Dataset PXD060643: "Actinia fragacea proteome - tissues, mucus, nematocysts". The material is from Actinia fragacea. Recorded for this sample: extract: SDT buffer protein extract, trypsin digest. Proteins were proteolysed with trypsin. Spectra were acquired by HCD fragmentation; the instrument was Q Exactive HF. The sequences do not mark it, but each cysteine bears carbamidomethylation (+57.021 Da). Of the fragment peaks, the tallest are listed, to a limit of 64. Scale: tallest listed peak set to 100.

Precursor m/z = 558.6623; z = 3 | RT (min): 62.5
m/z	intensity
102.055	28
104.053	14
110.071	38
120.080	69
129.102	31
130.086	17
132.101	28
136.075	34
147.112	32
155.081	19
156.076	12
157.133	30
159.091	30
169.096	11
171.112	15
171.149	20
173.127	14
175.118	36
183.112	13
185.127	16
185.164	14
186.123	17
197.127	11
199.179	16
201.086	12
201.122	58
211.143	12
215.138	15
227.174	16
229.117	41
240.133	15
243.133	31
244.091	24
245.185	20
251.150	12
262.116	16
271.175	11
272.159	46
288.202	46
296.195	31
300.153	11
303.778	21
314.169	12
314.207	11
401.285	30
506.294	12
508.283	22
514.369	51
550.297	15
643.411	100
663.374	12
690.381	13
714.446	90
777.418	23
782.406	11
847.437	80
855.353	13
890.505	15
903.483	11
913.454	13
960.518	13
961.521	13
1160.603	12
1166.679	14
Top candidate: GSIIHPAGNIAELLLR
Estimated probability: 99%
Mods: none | Chemical formula: C75H128N22O21 | Cleavages seen: 8 of 15 | Protein: Staphylococcal nuclease domain-containing protein 1 (LOC116289914, A0A6P8HJE2) | Residues: 263-278 | Order not shown by the fragments: G1-H5, P6-N9
Assigned peaks: y5 (643.411), y6 (714.446), b9 (847.437), y4 (514.369), y2 (288.202), H immonium (110.071), y1 (175.118), int(SII-H2O) (296.195), y3 (401.285), E immonium (102.055), b5 (508.283), b3-H2O (240.133), y11 (1166.679), b10 iso1 (961.521), b10 (960.518), int(IAE) (314.169), b12 (1160.603), int(SII) (314.207), y2-NH3 (271.175)